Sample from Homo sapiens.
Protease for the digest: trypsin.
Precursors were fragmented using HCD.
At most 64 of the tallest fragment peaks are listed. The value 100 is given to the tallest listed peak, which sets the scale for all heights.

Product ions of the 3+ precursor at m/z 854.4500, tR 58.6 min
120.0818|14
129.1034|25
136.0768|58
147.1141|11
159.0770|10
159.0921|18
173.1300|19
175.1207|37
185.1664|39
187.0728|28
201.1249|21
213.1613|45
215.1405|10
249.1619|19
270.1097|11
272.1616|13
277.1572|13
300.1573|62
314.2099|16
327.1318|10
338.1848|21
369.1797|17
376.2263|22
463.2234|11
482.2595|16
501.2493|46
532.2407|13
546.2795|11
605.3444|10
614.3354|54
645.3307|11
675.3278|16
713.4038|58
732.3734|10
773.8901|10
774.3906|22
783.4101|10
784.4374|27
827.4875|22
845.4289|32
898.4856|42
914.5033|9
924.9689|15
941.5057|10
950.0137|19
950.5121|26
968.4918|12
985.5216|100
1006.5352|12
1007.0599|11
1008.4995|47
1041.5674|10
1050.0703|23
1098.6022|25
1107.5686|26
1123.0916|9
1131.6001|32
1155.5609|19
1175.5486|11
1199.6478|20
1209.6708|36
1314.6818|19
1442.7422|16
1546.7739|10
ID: DAIYSLGGKTLQDTLSNAVIYYR (confident, 99%)
Molecular formula: C115H181N29O37; Matched intensity: 70%; Bond coverage: 17 of 22; Measured neutral mass: 2560.328 Da
Peaks accounted for:
y1+ +R: 175.12
y2+ +Y: 338.18
y3+ +Y: 501.25
y4+ +I: 614.34
y5+ +V: 713.40
y6+ +A: 784.44
y7+ +N: 898.49
y8+ +S: 985.52
y9+ +L: 1098.60
y10+ +T: 1199.65
y11+ +D: 1314.68
y12+ +Q: 1442.74
y17++: 950.01
y19++ +SL: 1050.07
y20++ +Y: 1131.60
b2+ +DA: 187.07
b3+ +I: 300.16
b4+ +Y: 463.22
b10+: 1006.54
b14++: 732.37
b18++: 924.97
y8-NH3+: 968.49
y17-NH3++: 941.51
y19-NH3++: 1041.57
y20-NH3++: 1123.09
b5-H2O+: 532.24
b6-H2O+: 645.33
a2+: 159.08
a3+: 272.16
internal SL-CO: 173.13
internal VI-CO: 185.17
internal SL: 201.12
internal VI: 213.16
internal TL: 215.14
internal IY-CO: 249.16
internal IY: 277.16
internal VIY: 376.23
imm(Y): 136.08
y17++ 13C: 950.51